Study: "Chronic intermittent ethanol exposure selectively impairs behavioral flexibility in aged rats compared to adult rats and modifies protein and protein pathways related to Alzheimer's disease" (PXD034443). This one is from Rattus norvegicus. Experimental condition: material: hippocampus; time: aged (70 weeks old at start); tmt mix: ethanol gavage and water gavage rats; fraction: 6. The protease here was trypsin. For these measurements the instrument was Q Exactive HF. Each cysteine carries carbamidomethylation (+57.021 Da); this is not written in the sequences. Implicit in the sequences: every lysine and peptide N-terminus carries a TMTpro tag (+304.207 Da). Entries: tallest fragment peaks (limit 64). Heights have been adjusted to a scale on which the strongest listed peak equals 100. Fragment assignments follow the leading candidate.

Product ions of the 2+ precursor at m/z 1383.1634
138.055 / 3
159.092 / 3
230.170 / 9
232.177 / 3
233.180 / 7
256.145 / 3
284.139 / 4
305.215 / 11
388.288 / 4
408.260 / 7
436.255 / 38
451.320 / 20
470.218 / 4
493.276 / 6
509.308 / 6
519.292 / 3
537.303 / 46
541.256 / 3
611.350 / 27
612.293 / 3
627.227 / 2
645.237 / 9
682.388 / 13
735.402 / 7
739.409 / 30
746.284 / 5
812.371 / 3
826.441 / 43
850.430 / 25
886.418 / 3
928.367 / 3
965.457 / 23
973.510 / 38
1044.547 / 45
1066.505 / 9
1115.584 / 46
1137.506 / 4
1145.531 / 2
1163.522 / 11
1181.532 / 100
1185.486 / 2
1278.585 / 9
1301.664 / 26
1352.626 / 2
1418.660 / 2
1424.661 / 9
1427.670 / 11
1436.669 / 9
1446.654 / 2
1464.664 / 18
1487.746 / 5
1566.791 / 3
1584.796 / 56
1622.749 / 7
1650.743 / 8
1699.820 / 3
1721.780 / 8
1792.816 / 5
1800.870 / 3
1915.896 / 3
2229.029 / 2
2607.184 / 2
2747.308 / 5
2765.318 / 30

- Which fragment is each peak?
  451.320 y1 +K, 611.350 y2 +C, 682.388 y3 +A, 739.409 y4 +G, 826.441 y5 +S, 973.510 y6 +F, 1044.547 y7 +A, 1115.584 y8 +A, 1301.664 y9 +W, 1487.746 y10 +W, 1584.796 y11 +P, 1699.820 y12 +D, 1800.870 y13 +T, 1915.896 y14 +D, 2229.029 y17 +PTD, 436.255 b1 +M, 537.303 b2 +T, 735.402 b4 +PT, 850.430 b5 +D, 965.457 b6 +D, 1066.505 b7 +T, 1181.532 b8 +D, 1278.585 b9 +P, 1464.664 b10 +W, 1650.743 b11 +W, 1721.780 b12 +A, 1792.816 b13 +A, 1566.791 y11-H2O, 519.292 b2-H2O, 1163.522 b8-H2O, 1446.654 b10-H2O, 408.260 a1, 509.308 a2, 1436.669 a10, 1622.749 a11, 2765.318 parent, 256.145 internal-PW-CO, 284.139 internal-PW, 470.218 internal-PWW, 541.256 internal-PWWA, 612.293 internal-PWWAA, 645.237 internal-PTDDTD, 159.092 imm. W, 305.215 tag ion

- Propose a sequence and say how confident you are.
  MTPTDDTDPWWAAFSGACK
How sure: high, 99%

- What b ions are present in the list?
  b1, b2, b4, b5, b6, b7, b8, b9, b10, b11, b12 and b13.

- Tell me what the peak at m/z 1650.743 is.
  Peak at m/z 1650.743, assigned b11: the first 11 residues (MTPTDDTDPWW), charge 1+.

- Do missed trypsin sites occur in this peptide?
  The peptide contains none.

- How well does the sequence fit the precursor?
  Theoretical m/z 1383.1634; mass error 0.0 ppm.